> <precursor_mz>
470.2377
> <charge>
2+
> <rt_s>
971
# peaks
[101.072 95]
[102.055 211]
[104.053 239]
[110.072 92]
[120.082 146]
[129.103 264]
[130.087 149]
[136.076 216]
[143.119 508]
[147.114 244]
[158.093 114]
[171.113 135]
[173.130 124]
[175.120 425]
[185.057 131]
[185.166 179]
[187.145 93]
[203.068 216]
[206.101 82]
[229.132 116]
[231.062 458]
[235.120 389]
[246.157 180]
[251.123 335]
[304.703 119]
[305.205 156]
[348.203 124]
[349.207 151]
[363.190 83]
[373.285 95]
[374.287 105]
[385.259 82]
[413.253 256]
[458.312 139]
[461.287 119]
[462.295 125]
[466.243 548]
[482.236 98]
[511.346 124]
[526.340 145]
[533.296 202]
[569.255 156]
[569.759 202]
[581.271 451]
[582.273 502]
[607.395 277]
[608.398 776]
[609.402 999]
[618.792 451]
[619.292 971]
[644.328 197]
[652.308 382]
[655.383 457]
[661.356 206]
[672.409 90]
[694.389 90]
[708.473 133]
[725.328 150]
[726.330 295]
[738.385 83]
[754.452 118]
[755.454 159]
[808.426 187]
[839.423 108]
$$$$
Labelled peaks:
* 147.114 = y1 +K
* 363.190 = y3 +SE
* 533.296 = y5 +GL
* 661.356 = y6 +Q
* 808.426 = y7 +F
* 129.103 = y1-H2O
* 130.087 = y1-NH3
* 644.328 = y6-NH3
* 251.123 = a2
* 101.072 = Q immonium
* 102.055 = E immonium
* 104.053 = M immonium
* 120.082 = F immonium
Peptide: MFQGLSEK (good, 90%)
PTMs: none; Chemical formula: C41H66N10O13S; Calculated mass: 938.4532 Da; Mass error: +8.2 ppm; Matched intensity: 17%; Backbone bonds with an ion: 5 of 7; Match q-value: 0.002; From protein: Signal recognition particle protein (ffh, A0A8S0XCP6); Organism: Acididesulfobacillus acetoxydans; Measured neutral mass: 938.461 Da; Order taken from the database: G4-L5, S6-E7
Probably co-isolated: KGQVLEVADGYAR, charge 3, m/z 469.25; its peaks: y1 175.120, y2 246.157, b4 413.253, y4 466.243, b5 526.340, y5 581.271, y6 652.308, b6 655.383, b7 754.452

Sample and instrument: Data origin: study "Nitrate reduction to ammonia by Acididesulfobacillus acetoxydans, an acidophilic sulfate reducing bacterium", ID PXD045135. The sample material stems from Acididesulfobacillus acetoxydans. Sample conditions: strain: DSM 29876; material: cells; medium: anoxic basal medium with glycerol and yeast extract; time: mid-exponential phase; treatment: nitrate as electron acceptor (20 mM nitrate). The digesting enzyme was trypsin. The instrument was Orbitrap Exploris 480, and the fragmentation method was HCD.